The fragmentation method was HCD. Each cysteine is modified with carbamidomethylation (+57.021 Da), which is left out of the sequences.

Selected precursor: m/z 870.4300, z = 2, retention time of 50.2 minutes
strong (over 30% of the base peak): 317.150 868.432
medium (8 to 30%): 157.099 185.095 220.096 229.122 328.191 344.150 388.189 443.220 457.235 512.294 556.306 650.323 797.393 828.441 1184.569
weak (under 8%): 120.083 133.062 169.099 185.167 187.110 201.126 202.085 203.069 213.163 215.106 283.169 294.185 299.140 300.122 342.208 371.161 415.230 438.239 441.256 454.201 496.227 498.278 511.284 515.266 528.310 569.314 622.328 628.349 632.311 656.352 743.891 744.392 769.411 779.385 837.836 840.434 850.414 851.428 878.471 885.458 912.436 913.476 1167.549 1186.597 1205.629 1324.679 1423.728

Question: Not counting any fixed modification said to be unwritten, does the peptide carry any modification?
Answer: No reportable modification.

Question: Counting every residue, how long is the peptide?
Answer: 17 residues in total.

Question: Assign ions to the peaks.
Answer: {"120.08": "imm(F)", "133.06": "y1", "157.10": "PS-CO internal", "169.10": "AP internal", "185.10": "PS internal", "187.11": "DV-CO internal", "201.13": "a2", "202.09": "y2-H2O", "203.07": "y2-NH3", "215.11": "DV internal", "220.10": "y2", "229.12": "b2", "294.19": "PPV internal", "299.14": "y3-H2O", "300.12": "y3-NH3", "317.15": "y3", "328.19": "LDV internal", "342.21": "b3", "344.15": "DLD internal", "371.16": "y4-NH3", "388.19": "y4", "441.26": "PPVF internal", "443.22": "DLDV internal", "454.20": "PDSGP internal", "457.24": "b4", "512.29": "PPVFA internal", "528.31": "a5", "556.31": "b5", "828.44": "y8", "868.43": "y9-NH3", "885.46": "y9", "912.44": "b9", "1167.55": "y12-NH3", "1184.57": "y12", "1205.63": "b12", "1423.73": "b14"}

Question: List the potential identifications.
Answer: LDLDVPDSGPPVFAPSN
How sure: good, 90%

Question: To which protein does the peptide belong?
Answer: Pleckstrin homology domain-containing family O member 2 (PLEKHO2, Q8TD55), residues 173 to 189.